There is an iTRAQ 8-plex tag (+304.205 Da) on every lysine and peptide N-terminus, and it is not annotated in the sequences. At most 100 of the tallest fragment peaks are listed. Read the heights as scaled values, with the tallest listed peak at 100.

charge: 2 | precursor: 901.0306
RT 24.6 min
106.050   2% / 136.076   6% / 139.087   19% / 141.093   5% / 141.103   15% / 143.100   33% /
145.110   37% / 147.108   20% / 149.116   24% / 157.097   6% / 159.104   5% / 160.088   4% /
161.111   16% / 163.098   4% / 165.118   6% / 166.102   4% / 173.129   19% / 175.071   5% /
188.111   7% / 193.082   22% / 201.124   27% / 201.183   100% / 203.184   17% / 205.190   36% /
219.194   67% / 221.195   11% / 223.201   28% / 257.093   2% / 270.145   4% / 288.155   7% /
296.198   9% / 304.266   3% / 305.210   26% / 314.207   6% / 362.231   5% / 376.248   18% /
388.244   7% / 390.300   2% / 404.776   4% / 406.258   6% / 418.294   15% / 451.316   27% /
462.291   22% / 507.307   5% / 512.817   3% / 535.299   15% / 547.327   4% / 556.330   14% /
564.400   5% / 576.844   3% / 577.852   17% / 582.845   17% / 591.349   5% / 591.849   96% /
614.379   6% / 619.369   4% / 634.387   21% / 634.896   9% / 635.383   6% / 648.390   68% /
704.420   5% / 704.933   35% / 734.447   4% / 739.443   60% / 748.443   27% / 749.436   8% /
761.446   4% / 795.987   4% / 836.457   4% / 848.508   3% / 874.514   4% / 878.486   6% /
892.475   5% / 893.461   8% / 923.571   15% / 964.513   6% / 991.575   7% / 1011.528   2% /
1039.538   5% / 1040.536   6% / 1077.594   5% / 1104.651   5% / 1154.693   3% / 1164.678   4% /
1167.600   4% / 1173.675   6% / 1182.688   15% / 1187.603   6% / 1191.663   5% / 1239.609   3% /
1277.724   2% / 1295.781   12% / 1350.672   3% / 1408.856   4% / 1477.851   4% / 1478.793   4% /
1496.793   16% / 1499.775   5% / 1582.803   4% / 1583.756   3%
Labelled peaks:
  106.05 y1
  175.07 y2-H2O
  193.08 y2
  288.16 y3-H2O
  296.20 int. ILS-H2O
  305.21 cleaved tag
  314.21 int. ILS
  376.25 b1
  582.85 b6-H2O++
  591.85 b6++
  619.37 y6
  648.39 b7++
  704.93 b8++
  739.44 b9-H2O++
  748.44 b9++
  795.99 b10-H2O++
  848.51 b11++
  878.49 y9
  923.57 b3
  1154.69 a6
  1164.68 b6-H2O
  1182.69 b6
  1295.78 b7
  1408.86 b8
Leading candidate: AKDTSAILSISS [0.99]
Modified residues: only the fixed ones
Formula: C64[13C]14H137N19[15N]2O26
Calculated mass: 1800.0454 Da
Cleavages seen: 8 of 11
Organism: Acanthochromis polyacanthus
Neutral mass: 1800.047 Da
Order taken from the database: K2-D3, T4-A6

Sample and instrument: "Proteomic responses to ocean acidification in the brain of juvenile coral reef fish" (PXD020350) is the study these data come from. Sample origin: Acanthochromis polyacanthus. The sample: material: whole brain; time: juvenile, 5 weeks old; extract: protein, tryptic peptides, SCX fractionated; mixed channels: control and elevated CO2 (short-term, long-term, inter-generational) for sensitive and tolerant parental phenotypes. Enzyme: trypsin. Acquisition was done on Q Exactive HF.